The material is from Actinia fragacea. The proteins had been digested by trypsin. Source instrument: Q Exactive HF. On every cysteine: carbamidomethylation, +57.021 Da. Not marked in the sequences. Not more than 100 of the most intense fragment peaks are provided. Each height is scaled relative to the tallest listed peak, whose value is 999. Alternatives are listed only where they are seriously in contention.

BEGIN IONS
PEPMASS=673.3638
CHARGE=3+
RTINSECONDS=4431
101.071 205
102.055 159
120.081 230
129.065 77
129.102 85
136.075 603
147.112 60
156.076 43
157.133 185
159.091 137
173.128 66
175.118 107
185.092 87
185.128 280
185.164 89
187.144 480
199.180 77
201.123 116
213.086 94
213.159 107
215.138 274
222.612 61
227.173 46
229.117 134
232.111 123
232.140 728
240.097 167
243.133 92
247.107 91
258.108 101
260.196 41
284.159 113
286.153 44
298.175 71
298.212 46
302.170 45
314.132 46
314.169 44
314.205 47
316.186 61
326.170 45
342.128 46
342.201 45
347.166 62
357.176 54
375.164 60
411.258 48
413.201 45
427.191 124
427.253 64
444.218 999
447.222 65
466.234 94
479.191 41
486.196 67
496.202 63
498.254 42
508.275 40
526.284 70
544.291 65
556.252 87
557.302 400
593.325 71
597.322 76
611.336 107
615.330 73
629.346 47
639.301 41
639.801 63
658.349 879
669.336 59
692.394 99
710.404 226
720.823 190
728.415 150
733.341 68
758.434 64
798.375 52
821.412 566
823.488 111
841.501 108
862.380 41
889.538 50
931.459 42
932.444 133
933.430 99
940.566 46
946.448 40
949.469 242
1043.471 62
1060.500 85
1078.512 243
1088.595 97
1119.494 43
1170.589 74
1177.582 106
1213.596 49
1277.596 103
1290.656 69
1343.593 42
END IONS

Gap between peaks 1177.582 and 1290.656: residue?
Observed difference: 113.074. Matching residue: leucine or isoleucine (L/I). Residue mass: 113.084.

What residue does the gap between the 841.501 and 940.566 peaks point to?
With a residue mass of 99.068, valine (V) matches the gap of 99.065.

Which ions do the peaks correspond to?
[(101.071, "immonium Q"), (102.055, "immonium E"), (136.075, "immonium Y"), (157.133, "a2"), (173.128, "internal TV-CO"), (175.118, "y1"), (185.092, "internal PD-CO"), (185.128, "b2"), (185.164, "internal VL-CO"), (187.144, "internal TL-CO"), (201.123, "internal TV"), (213.086, "internal PD"), (213.159, "internal VL"), (215.138, "internal TL"), (222.612, "y4++"), (229.117, "internal VE"), (232.140, "y2"), (240.097, "internal EQ-H2O"), (243.133, "internal IE"), (258.108, "internal EQ"), (284.159, "internal TTV-H2O"), (298.212, "b3"), (302.170, "internal TTV"), (314.169, "internal AIE"), (314.205, "internal TVL"), (326.170, "internal LPD"), (342.201, "internal LVE"), (347.166, "y3"), (357.176, "internal VEQ"), (427.191, "y4-NH3"), (427.253, "b4"), (444.218, "y4"), (466.234, "y8-H2O++"), (557.302, "y5"), (611.336, "b6-H2O"), (629.346, "b6"), (658.349, "y6"), (710.404, "b7-H2O"), (728.415, "b7"), (821.412, "y7"), (823.488, "b8-H2O"), (841.501, "b8"), (931.459, "y8-H2O"), (932.444, "y8-NH3"), (940.566, "b9"), (949.469, "y8"), (1060.500, "y9-H2O"), (1078.512, "y9"), (1177.582, "y10"), (1290.656, "y11")]

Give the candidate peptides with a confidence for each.
LAIETTVLVEQYTLPDGR
Match confidence: very high
Close rivals: -